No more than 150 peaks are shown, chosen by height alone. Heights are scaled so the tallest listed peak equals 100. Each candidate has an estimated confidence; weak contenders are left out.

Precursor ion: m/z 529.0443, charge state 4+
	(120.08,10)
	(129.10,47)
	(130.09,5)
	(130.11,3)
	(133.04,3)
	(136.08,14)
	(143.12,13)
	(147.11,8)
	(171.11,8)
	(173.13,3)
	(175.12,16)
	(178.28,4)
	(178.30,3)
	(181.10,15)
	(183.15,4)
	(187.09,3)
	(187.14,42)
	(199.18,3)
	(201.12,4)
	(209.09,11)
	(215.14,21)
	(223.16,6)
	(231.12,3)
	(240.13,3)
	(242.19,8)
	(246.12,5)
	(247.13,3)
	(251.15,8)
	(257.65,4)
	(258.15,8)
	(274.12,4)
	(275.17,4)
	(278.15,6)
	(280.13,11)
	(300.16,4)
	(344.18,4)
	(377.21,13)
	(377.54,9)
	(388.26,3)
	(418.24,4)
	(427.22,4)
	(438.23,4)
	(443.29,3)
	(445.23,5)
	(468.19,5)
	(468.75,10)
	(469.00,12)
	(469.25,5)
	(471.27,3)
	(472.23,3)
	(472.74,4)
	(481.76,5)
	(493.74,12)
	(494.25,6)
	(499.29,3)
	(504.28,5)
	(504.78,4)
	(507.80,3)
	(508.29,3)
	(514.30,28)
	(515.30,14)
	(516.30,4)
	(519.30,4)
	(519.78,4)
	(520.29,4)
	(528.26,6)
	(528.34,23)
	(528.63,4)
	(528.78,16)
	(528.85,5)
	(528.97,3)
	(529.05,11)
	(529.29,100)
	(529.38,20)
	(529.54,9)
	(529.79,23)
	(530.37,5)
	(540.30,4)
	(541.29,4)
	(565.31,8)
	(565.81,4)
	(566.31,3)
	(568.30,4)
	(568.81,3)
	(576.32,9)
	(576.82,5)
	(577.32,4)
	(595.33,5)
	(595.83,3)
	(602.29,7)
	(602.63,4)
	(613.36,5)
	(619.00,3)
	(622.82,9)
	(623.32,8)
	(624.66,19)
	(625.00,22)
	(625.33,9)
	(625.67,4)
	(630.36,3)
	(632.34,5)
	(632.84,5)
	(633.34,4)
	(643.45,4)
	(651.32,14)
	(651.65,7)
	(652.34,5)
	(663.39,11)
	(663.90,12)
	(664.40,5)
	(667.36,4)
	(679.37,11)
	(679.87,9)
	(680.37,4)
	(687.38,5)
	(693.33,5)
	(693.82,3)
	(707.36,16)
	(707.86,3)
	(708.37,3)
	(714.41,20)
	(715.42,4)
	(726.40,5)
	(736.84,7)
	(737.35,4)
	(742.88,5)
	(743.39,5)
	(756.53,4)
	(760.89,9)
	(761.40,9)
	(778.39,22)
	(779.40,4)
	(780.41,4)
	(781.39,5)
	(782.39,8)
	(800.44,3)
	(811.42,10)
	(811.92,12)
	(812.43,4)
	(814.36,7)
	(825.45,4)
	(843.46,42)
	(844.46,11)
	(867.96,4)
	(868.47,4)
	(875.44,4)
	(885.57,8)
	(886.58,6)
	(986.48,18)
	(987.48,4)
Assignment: LKHLTYLDDRPVFPKDR
Posterior probability: 0.99
Alternative assignments: none found
Chemical formula: C97H153N27O26; Error: +0.0 ppm; Neutral mass: 2112.148 Da; Order taken from the database: R10-V12, K15-D16
Annotated peaks: 175.12: y1 | 418.24: y3 | 515.30: y4 | 258.15: y4^2+ | 507.80: y8^2+ | 565.31: y9^2+ | 377.21: y9^3+ | 622.82: y10^2+ | 679.37: y11^2+ | 760.89: y12^2+ | 811.42: y13^2+ | 867.96: y14^2+ | 624.66: y15^3+ | 468.75: y15^4+ | 667.36: y16^3+ | 242.19: b2 | 726.40: b12^2+ | 499.29: y8-17^2+ | 529.05: p^4+ | 120.08: imm F | 136.08: imm Y | 377.54: y9^3+ isotope | 469.00: y15^4+ isotope | 469.25: y15^4+ 2nd isotope | 565.81: y9^2+ isotope | 566.31: y9^2+ 2nd isotope | 623.32: y10^2+ isotope | 625.00: y15^3+ isotope | 625.33: y15^3+ 2nd isotope | 625.67: y15^3+ 3rd isotope | 679.87: y11^2+ isotope | 680.37: y11^2+ 2nd isotope | 761.40: y12^2+ isotope | 811.92: y13^2+ isotope | 812.43: y13^2+ 2nd isotope
Probably mixed in: TLETVPLER, 2+, precursor 529.30. Ions: 215.14: b2 | 344.18: b3 | 514.30: y4 | 613.36: y5 | 714.41: y6 | 843.46: y7

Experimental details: The sample under study is from Mus musculus. Recorded for this sample: material: chromatoid body from testis; genotype: control (Smg6 floxed, Ngn3-Cre negative); extract: DDX4 immunoprecipitation (chromatoid body isolation). The enzyme used for digestion was trypsin. These are HCD spectra acquired on LTQ Orbitrap Elite.